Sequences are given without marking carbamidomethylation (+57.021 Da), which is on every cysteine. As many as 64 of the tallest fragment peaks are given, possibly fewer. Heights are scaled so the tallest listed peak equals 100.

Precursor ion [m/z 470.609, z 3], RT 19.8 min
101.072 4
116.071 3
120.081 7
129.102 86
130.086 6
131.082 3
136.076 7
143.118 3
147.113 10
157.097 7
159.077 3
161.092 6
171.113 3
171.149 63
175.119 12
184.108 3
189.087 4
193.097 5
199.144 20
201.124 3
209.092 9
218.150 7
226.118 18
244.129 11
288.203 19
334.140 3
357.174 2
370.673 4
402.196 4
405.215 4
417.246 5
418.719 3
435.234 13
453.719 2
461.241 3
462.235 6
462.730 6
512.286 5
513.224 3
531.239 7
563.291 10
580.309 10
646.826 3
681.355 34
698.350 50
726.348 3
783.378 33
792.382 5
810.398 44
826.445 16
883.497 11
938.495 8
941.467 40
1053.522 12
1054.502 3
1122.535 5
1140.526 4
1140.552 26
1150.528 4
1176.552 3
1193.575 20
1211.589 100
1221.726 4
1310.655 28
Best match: TSPLKPVSTVQPR
How sure: fairly high, 90%
Close rivals: -
Modifications: none
Elemental formula: C62H108N18O19
Monoisotopic mass: 1408.8038 Da
Bonds covered: 3 of 12
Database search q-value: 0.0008
Residues the ladder does not order: T1-S2, P3-K5, P6-P12
Assignments: y(1) +R = 175.12; y(8) = 883.50; y(11) +PLK = 1221.73; b(2) +TS = 189.09; a(2) = 161.09; imm. Q = 101.07

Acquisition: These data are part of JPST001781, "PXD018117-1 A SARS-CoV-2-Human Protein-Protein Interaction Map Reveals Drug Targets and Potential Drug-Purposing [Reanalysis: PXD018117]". Affinity-purification mass spectrometry was used to map physical interactions between 26 SARS-CoV-2 proteins, used as baits, and human host proteins in cultured human cells, to find druggable host factors. The protease used was trypsin. MS instrument: Q Exactive Plus.